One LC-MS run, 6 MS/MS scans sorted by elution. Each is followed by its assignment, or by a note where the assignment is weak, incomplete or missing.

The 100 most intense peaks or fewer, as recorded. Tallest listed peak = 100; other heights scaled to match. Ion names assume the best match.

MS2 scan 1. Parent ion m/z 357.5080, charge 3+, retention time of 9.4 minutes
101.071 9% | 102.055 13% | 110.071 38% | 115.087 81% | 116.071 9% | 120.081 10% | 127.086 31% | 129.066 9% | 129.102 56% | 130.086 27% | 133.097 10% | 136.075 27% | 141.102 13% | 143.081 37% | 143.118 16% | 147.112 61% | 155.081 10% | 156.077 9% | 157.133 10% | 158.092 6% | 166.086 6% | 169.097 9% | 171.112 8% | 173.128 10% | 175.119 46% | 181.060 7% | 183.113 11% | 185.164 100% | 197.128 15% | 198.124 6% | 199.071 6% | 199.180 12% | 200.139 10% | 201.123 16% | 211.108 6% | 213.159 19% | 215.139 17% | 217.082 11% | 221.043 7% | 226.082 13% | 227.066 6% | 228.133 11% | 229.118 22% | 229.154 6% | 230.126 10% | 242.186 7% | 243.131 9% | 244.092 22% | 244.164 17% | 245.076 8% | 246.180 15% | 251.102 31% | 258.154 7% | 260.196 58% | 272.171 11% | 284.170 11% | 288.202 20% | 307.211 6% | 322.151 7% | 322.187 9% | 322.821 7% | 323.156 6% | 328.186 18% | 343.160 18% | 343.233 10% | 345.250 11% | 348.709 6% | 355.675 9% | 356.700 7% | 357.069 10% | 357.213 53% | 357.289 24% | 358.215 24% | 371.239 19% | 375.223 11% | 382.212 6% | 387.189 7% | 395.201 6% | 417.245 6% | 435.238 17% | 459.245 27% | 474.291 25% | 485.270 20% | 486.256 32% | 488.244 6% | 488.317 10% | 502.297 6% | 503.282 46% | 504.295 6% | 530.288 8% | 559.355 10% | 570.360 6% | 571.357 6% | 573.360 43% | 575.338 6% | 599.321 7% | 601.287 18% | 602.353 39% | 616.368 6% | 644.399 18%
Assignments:
y1: 147.112
y2: 284.170
b2: 228.133
b3: 343.160
y1-H2O: 129.102
y1-NH3: 130.086
y6-H2O^2+: 355.675
b2-NH3: 211.108
a2: 200.139
imm(E): 102.055
imm(H): 110.071
First choice: NLDESIDHK [65%]; or NEDHLSDLK [15%]
More than one peptide fits the precursor and some of the fragments.

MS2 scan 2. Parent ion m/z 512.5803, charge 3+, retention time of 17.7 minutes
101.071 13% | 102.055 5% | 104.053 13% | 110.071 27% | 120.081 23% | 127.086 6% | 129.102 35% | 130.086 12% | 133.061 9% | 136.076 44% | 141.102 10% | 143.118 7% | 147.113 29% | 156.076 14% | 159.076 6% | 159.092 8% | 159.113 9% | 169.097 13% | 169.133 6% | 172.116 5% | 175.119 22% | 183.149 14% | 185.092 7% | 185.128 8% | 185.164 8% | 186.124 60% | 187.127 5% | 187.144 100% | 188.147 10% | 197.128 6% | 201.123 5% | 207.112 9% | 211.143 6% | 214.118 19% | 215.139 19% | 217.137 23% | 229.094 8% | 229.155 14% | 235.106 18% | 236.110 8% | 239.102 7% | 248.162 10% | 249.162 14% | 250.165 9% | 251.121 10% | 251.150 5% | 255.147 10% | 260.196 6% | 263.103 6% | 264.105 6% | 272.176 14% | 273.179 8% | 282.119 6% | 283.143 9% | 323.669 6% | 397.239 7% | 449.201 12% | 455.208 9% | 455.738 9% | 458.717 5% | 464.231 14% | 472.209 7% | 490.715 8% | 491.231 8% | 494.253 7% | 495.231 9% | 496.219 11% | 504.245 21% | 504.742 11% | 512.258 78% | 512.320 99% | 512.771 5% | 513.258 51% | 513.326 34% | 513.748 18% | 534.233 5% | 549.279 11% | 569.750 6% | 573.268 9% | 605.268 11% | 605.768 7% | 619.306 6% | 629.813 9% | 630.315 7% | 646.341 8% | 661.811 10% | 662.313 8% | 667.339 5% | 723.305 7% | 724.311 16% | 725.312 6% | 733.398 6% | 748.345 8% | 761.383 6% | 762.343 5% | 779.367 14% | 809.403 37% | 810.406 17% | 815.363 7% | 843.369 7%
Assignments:
y1: 175.119
y4: 496.219
y7: 843.369
y8^2+: 490.715
y9^2+: 534.233
y10^2+: 569.750
y11^2+: 605.268
y12^2+: 661.811
b2: 214.118
y7-CH4SO: 779.367
y8-CH4SO^2+: 458.717
y11-CH4SO^2+: 573.268
y12-CH4SO^2+: 629.813
a2: 186.124
imm(E): 102.055
imm(M): 104.053
imm(H): 110.071
imm(F): 120.081
a2 13C: 187.127
y11^2+ 13C: 605.768
y12-CH4SO^2+ 13C: 630.315
y12^2+ 13C: 662.313
First choice: NVIAASHAEFSSM(+15.99)R [99%]
Precursor error: -0.5 ppm
Bonds covered: 8 of 13

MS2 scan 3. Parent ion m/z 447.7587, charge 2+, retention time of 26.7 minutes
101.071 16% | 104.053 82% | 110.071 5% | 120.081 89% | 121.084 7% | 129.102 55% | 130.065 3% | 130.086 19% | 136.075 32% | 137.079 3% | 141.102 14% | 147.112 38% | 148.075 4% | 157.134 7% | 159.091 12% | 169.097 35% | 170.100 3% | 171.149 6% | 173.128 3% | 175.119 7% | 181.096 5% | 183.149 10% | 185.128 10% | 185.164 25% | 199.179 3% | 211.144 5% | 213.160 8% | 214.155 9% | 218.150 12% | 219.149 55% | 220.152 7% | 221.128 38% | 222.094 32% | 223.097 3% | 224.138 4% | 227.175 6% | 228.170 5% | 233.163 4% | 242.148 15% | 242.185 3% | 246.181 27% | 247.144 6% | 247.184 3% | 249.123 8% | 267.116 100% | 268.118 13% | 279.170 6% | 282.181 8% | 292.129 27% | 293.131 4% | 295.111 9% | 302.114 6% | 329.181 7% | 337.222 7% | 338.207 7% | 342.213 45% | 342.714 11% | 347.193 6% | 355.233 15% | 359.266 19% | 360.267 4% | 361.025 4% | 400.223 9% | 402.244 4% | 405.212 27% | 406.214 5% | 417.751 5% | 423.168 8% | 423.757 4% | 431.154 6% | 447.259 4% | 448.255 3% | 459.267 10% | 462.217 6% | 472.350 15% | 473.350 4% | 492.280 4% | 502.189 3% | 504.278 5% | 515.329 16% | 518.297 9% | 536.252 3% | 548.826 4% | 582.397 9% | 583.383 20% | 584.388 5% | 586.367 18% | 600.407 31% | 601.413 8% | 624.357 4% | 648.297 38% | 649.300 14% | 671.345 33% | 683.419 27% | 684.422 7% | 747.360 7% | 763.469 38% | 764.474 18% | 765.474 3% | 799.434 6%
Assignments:
y1: 147.112
y2: 246.181
y3: 359.266
y4: 472.350
y5: 600.407
y6: 763.469
b2: 295.111
b3: 423.168
b4: 536.252
y1-H2O: 129.102
y1-NH3: 130.086
y2-H2O: 228.170
y5-NH3: 583.383
a2: 267.116
internal QII: 355.233
internal YQI: 405.212
internal YQII: 518.297
imm(Q): 101.071
imm(M): 104.053
imm(Y): 136.075
imm(Y) 13C: 137.079
y2 13C: 247.184
a2 13C: 268.118
y3 13C: 360.267
internal YQI 13C: 406.214
y4 13C: 473.350
y5-NH3 13C: 584.388
y5 13C: 601.413
y6 13C: 764.474
y6 13C2: 765.474
First choice: MYQIIVK [99%]
Precursor error: -1.8 ppm
Bonds covered: 6 of 6

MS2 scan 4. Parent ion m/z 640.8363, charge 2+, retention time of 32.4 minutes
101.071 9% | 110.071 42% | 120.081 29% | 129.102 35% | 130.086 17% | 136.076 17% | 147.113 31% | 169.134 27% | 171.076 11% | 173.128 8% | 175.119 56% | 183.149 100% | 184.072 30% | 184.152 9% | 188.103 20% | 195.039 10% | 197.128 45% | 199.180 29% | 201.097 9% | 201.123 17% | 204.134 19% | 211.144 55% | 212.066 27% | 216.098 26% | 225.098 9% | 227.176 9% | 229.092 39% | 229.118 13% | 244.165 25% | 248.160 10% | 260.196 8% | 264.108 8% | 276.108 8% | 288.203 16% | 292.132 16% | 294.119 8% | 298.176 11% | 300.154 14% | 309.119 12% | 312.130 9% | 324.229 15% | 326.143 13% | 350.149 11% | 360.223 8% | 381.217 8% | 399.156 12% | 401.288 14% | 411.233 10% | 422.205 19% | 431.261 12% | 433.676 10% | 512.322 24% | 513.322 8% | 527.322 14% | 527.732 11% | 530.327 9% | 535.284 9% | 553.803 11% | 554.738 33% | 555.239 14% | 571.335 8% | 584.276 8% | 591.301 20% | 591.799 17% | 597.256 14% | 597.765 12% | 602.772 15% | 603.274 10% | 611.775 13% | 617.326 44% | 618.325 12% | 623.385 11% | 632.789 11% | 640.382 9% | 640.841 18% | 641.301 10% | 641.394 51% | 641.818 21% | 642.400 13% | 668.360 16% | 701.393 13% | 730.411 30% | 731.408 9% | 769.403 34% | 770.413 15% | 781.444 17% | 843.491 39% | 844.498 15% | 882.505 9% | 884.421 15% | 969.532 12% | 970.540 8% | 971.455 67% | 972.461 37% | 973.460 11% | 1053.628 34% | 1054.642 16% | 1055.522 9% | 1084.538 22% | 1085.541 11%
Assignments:
y1: 147.113
y2: 260.196
y7: 882.505
y8: 969.532
y9^2+: 553.803
b3: 312.130
b4: 399.156
y1-H2O: 129.102
y1-NH3: 130.086
b3-H2O: 294.119
imm(H): 110.071
imm(F): 120.081
y8 13C: 970.540
First choice: SSHSIFFNTLK [90%]
Precursor error: +1.5 ppm
Bonds covered: 5 of 10

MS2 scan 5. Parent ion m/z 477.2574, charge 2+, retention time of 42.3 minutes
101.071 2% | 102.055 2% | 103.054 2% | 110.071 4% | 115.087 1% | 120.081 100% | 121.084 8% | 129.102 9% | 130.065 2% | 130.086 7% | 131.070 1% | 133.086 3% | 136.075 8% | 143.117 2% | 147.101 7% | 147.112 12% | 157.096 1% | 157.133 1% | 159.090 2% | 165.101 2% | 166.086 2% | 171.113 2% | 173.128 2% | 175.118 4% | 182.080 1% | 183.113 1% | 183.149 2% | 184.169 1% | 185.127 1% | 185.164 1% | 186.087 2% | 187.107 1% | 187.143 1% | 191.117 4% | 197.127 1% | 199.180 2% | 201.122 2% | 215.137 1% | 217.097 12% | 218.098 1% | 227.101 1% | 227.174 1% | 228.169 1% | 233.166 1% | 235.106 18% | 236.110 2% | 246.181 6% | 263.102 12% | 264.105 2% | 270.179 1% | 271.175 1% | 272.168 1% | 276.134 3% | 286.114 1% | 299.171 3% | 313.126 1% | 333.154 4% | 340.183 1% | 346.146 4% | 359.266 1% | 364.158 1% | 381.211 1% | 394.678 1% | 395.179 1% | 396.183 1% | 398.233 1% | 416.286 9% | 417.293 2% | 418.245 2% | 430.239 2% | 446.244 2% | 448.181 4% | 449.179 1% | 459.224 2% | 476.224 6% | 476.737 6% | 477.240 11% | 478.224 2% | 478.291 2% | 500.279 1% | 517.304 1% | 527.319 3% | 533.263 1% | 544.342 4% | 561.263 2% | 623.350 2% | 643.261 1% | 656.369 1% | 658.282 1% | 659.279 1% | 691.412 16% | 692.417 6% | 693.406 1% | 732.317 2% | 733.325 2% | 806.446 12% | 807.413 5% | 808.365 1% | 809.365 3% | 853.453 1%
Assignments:
y1: 147.112
y2: 246.181
y3: 359.266
y4: 416.286
y5: 544.342
y6: 691.412
y7: 806.446
b2: 263.102
y1-H2O: 129.102
y1-NH3: 130.086
y2-H2O: 228.169
y5-NH3: 527.319
a2: 235.106
internal GL-CO: 143.117
internal GL: 171.113
internal QG: 186.087
internal GLV: 270.179
internal FQ: 276.134
internal QGL: 299.171
internal FQG: 333.154
internal DFQG: 448.181
imm(Q): 101.071
imm(F): 120.081
imm(F) 13C: 121.084
a2 13C: 236.110
b2 13C: 264.105
y4 13C: 417.293
y6 13C: 692.417
First choice: FDFQGLVK [99%]
Precursor error: -1.6 ppm
Bonds covered: 7 of 7

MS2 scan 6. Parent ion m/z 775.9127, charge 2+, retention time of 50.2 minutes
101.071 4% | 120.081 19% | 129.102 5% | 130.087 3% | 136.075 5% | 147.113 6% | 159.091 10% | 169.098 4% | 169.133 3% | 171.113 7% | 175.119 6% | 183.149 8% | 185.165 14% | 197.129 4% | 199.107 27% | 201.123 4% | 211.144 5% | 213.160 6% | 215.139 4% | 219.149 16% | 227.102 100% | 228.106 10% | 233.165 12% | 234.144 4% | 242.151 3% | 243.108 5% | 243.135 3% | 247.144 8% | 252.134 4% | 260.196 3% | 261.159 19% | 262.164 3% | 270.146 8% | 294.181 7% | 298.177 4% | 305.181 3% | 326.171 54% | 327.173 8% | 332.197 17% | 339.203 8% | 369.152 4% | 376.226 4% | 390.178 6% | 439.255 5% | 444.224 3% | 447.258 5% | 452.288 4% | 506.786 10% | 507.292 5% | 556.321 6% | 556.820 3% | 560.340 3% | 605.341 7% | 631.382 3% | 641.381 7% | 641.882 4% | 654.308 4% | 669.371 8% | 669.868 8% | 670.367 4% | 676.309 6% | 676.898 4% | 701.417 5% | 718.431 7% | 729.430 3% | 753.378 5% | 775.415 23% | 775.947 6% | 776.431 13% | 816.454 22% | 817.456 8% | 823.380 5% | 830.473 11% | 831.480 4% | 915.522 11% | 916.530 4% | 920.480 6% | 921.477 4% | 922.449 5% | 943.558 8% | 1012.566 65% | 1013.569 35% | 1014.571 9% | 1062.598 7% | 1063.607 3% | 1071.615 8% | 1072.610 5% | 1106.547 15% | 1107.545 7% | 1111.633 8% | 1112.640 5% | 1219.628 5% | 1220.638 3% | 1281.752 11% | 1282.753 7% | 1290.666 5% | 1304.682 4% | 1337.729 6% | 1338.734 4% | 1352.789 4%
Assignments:
y1: 147.113
y2: 234.144
y3: 305.181
y4: 376.226
y5: 447.258
y6: 560.340
y7: 631.382
y9: 816.454
y10: 915.522
y11: 1062.598
y14: 1304.682
b2: 247.144
b9: 920.480
y1-H2O: 129.102
y1-NH3: 130.087
a2: 219.149
imm(Q): 101.071
imm(F): 120.081
y9 13C: 817.456
y10 13C: 916.530
b9 13C: 921.477
y11 13C: 1063.607
First choice: VFGGQFVGQALAAASK [90%]
Precursor error: -9.3 ppm
Bonds covered: 11 of 15
Probable second peptide in the scan: LVPEVPVDVNEVLK, 2+, precursor 775.45. Ions: b2 213.160, y2 260.196, b4 439.255, y6 701.417, y9 1012.566, y10 1111.633, y12 1337.729

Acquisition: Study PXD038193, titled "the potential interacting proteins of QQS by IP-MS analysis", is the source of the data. The sample originates from Arabidopsis thaliana. Recorded for this sample: material: anthers; time: flower stage 12-15; genotype: wild type; extract: anti-FLAG immunoprecipitation. Enzyme used for proteolysis: trypsin. Spectra from LTQ, fragmentation method HCD.